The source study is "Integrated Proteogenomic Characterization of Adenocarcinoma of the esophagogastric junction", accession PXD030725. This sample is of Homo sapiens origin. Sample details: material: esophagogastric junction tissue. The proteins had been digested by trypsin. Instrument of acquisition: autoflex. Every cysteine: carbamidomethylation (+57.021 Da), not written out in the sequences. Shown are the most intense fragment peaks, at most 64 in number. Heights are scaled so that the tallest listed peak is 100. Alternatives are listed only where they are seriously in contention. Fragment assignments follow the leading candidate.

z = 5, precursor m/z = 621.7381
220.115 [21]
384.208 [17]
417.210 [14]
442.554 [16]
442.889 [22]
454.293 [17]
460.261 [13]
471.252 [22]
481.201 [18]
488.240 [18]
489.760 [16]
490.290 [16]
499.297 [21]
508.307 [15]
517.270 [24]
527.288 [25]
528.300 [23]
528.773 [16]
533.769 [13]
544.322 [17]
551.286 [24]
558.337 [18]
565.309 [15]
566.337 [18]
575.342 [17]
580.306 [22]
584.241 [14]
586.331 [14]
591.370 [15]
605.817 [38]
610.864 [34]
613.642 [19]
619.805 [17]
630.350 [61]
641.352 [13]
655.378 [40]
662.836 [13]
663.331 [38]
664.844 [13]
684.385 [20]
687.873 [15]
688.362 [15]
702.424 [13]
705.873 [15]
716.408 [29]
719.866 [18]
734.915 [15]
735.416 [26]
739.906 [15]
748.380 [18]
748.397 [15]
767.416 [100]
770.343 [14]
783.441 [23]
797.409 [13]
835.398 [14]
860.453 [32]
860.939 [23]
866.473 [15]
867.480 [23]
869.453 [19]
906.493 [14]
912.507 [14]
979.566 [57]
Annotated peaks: {"517.27": "y4", "630.35": "y5", "767.42": "y6", "384.21": "y6++", "866.47": "y7", "979.57": "y8", "490.29": "y8++", "575.34": "y10++", "610.86": "y11++", "684.39": "y12++", "734.92": "y13++", "783.44": "y14++", "527.29": "b4", "655.38": "b5", "867.48": "b7", "551.29": "b9++", "663.33": "b11++", "442.55": "b11+++", "719.87": "b12++", "869.45": "b15++", "566.34": "y10-H2O++", "735.42": "b6-NH3", "860.45": "b15-H2O++", "860.94": "b15-NH3++", "499.30": "a4", "417.21": "int. PTFA", "584.24": "int. PDSFH", "442.89": "b11+++ M+1"}
Likeliest peptide: RELQKPDSFHSLTPTFAAVLVHIDNLR
Confidence: very high, 99%
Next best: none close
Molecular formula: C140H222N40O40 | Cleavages seen: 16 of 26 | Protein: GDH/6PGL endoplasmic bifunctional protein (H6PD, O95479) | Residues: 322-348